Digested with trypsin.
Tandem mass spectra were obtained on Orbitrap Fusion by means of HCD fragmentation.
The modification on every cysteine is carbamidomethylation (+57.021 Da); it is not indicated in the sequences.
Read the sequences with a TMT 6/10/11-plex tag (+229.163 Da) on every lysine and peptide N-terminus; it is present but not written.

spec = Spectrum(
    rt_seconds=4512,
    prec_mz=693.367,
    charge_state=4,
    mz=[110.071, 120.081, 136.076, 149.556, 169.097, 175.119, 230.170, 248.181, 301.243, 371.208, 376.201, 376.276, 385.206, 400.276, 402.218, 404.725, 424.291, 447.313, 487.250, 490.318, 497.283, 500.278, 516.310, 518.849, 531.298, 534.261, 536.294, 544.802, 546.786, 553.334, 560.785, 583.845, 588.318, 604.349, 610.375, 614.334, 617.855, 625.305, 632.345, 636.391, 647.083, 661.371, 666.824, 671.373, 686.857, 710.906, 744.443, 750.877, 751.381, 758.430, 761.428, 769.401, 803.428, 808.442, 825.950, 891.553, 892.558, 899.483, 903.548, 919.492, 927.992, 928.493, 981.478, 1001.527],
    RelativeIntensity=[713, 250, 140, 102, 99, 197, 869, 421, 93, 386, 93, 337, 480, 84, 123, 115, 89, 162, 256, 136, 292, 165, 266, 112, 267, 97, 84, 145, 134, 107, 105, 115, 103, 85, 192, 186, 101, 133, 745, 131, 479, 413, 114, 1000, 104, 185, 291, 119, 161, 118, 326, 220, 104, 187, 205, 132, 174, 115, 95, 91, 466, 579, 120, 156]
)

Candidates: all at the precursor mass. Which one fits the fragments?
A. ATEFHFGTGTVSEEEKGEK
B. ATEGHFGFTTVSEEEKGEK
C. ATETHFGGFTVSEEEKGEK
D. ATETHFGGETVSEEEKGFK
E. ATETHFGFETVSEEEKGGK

E fits best. Ion types: b and y; matched: 4 for A, 3 for B, 9 for C, 9 for D and 19 for E.

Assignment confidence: almost certain, 99%
Fragment annotation:
mz,ion
110.07,immonium H
120.08,immonium F
230.17,whole tag
376.20,b(5)-H2O 2+
376.28,y(1)
385.21,b(5) 2+
424.29,y(4) 2+
487.25,b(7) 2+
490.32,y(3)
531.30,b(3)
553.33,y(6) 2+
560.79,b(8) 2+
604.35,a(4)
614.33,b(4)-H2O
617.86,y(7) 2+
625.31,b(9) 2+
632.35,b(4)
661.37,y(8) 2+
666.82,b(10)-H2O 2+
710.91,y(9) 2+
761.43,y(10) 2+
769.40,b(5)
825.95,y(11) 2+
899.48,y(12) 2+
927.99,y(13) 2+
928.49,y(13) 2+ 13C
1001.53,y(14) 2+